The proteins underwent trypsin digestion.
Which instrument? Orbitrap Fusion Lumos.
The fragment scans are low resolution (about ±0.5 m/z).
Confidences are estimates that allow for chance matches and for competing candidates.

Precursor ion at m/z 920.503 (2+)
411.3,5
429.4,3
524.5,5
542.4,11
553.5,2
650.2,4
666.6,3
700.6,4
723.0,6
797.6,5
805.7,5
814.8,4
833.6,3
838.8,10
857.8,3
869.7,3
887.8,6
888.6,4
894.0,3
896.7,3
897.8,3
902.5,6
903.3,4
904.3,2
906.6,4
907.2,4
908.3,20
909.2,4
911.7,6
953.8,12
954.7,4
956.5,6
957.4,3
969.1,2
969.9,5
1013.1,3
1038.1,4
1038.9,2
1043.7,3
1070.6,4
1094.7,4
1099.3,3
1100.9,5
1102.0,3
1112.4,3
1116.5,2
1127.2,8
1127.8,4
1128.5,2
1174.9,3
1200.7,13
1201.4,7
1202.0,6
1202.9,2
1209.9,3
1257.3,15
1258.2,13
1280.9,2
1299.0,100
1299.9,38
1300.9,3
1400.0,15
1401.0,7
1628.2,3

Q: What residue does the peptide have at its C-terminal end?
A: It is lysine (K).

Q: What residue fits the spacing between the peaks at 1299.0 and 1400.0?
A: It works out to 101.0, which fits threonine (T) (residue mass 101.0).

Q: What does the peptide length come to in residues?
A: A total of 17 residues.

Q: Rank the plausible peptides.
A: VIDLTPTFGVMLTSAFK
Estimated confidence: firm

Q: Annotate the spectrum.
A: 553.5 (y5), 666.6 (y6 +L), 797.6 (y7 +M), 896.7 (y8 +V), 953.8 (y9 +G), 1100.9 (y10 +F), 1299.0 (y12 +PT), 650.2 (y12^2+), 1400.0 (y13 +T), 700.6 (y13^2+), 1628.2 (y15 +DL), 814.8 (y15^2+), 542.4 (b5), 887.8 (b8 +PTF), 1043.7 (b10 +GV), 1174.9 (b11 +M), 1280.9 (y12-H2O), 524.5 (b5-H2O), 869.7 (b8-H2O), 911.7 (prec-H2O^2+), 888.6 (b8 isotope), 954.7 (y9 isotope), 1102.0 (y10 isotope), 1299.9 (y12 isotope), 1401.0 (y13 isotope)

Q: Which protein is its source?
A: Enoyl reductase (ER) domain-containing protein (SELMODRAFT_99539, D8RRB4), residues 242 to 258.